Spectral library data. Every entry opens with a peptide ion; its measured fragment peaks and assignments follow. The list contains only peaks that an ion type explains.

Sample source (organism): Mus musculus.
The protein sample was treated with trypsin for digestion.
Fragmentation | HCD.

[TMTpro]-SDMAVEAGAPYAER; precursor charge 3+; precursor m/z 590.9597
[226.118,100] <internal GAP>
[709.350,36] <b4>
[763.372,19] <y7>
[635.314,17] <y5>
[638.313,11] <b3>
[834.409,11] <y8>
[175.119,11] <y1>
[808.419,9] <b5>
[963.451,9] <y9>
[507.273,4] <b2>
[706.351,4] <y6>
[136.076,3] <imm Y>
[318.161,3] <y5²⁺>
[937.454,3] <b6>
[158.092,2] <y1-NH3>
[945.442,2] <y9-H2O>
[521.236,2] <y4-NH3>
[681.356,2] <a4>
Confidence: firm

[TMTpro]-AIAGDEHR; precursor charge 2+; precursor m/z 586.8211
[312.178,100] <y2>
[732.420,82] <b5>
[441.220,74] <y3>
[175.119,74] <y1>
[861.463,72] <b6>
[578.307,29] <parent-NH3²⁺>
[376.251,27] <b1>
[577.815,24] <parent-H2O²⁺>
[797.389,19] <y7>
[998.525,19] <b7>
[489.335,18] <b2>
[684.305,15] <y6>
[833.470,10] <a6>
[305.214,9] <cleaved tag>
[970.528,9] <a7>
[158.092,8] <y1-NH3>
[348.256,8] <a1>
[560.373,8] <b3>
[613.267,7] <y5>
[295.151,7] <y2-NH3>
[294.167,6] <y2-H2O>
[157.108,5] <y1-H2O>
[617.394,5] <b4>
[249.098,5] <internal EH-H2O>
[499.763,5] <b7²⁺>
[267.108,4] <internal EH>
[423.209,4] <y3-H2O>
Confidence: firm

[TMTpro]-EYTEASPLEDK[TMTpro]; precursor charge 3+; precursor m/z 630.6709
[136.076,100] <imm Y>
[451.320,64] <y1>
[695.390,19] <y3>
[566.347,17] <y2>
[434.257,17] <b1>
[985.477,16] <b6>
[827.405,15] <b4>
[898.448,12] <b5>
[967.469,11] <b6-H2O>
[905.524,8] <y5>
[698.368,8] <b3>
[305.215,7] <cleaved tag>
Confidence: firm

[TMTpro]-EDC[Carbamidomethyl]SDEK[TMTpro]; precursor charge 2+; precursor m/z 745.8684
[911.373,100] <b5>
[580.362,73] <y2>
[549.284,63] <b2>
[942.451,62] <y5>
[1040.414,42] <b6>
[1057.479,41] <y6>
[451.320,38] <y1>
[434.257,35] <b1>
[736.862,35] <parent-H2O²⁺>
[782.421,21] <y4>
[305.214,20] <cleaved tag>
[709.315,18] <b3>
[695.388,16] <y3>
[796.346,13] <b4>
[737.354,9] <parent-NH3²⁺>
[406.261,8] <a1>
[562.351,8] <y2-H2O>
[681.318,5] <a3>
Confidence: firm

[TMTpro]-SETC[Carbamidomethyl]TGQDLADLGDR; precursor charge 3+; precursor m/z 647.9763
[646.315,100] <y6>
[874.427,96] <y8>
[460.252,86] <y4>
[622.338,78] <b3>
[759.400,70] <y7>
[782.369,66] <b4>
[521.290,66] <b2>
[575.279,58] <y5>
[175.119,52] <y1>
[1059.508,41] <y10>
[883.417,37] <b5>
[347.168,29] <y3>
[940.439,26] <b6>
[604.328,26] <b3-H2O>
[1002.486,21] <y9>
[1183.525,20] <b8>
[1160.556,17] <y11>
[754.375,17] <a4>
[301.115,15] <internal GQD>
[392.247,15] <b1>
[985.462,14] <y9-NH3>
[201.124,14] <internal DL-CO>
[244.093,13] <internal QD>
[186.088,13] <internal GQ>
[402.163,12] <internal TGQD>
[159.077,12] <internal TG>
[1042.483,11] <y10-NH3>
[158.093,9] <y1-NH3>
[287.135,9] <internal TGQ>
[594.343,8] <a3>
[764.359,8] <b4-H2O>
[330.141,8] <y3-NH3>
[865.407,7] <b5-H2O>
[1068.498,7] <b7>
[855.422,7] <a5>
[229.119,6] <internal DL>
[492.742,6] <y9-H2O²⁺>
[493.295,6] <a2>
[290.146,5] <y2>
[300.156,5] <internal DLA>
Confidence: firm